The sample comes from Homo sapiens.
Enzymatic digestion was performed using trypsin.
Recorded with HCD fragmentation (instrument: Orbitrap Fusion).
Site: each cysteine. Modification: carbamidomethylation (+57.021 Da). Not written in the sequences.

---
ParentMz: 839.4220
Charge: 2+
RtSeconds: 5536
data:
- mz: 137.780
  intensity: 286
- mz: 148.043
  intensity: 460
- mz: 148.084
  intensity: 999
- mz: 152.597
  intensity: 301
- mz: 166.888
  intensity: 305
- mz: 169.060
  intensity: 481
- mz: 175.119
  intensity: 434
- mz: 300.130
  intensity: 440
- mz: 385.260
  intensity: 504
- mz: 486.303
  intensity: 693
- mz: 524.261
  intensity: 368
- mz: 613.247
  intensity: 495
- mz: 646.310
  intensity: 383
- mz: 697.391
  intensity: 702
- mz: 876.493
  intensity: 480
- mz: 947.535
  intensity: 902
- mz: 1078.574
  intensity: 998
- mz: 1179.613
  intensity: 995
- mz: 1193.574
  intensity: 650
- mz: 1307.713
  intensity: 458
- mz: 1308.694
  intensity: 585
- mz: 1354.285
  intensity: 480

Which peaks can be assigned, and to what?
169.06 (b2-NH3) | 175.12 (y1) | 300.13 (b3) | 385.26 (y3) | 486.30 (y4) | 876.49 (y7) | 947.54 (y8) | 1078.57 (y9) | 1179.61 (y10)

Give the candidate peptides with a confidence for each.
* GQNAQTMAYNITPLR | 99%